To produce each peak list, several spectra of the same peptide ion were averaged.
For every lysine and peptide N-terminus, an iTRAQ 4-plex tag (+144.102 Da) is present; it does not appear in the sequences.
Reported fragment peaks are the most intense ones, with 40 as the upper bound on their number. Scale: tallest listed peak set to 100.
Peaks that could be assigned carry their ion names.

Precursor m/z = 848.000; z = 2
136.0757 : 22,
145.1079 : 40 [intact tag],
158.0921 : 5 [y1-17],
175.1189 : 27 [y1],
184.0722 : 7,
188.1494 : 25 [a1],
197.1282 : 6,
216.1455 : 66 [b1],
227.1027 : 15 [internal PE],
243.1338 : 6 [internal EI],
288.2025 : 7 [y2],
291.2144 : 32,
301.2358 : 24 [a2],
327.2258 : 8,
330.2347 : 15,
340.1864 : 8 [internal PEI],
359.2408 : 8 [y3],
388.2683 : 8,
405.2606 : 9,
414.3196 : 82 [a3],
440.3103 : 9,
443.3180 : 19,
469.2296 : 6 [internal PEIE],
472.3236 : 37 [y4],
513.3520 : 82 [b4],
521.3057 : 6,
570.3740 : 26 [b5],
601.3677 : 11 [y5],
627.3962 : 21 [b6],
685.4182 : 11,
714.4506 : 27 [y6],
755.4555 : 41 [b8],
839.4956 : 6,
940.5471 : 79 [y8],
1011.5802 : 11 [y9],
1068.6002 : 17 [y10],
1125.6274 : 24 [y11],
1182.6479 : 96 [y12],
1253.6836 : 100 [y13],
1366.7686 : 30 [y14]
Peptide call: ALIAGGGAPEIELALR
Match confidence: confident
Modified residues: only the fixed ones | Calculated mass: 1693.9849 Da | Stretches of unproven order: P9-E10

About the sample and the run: Species: Plasmodium falciparum. Fragmentation was done with HCD.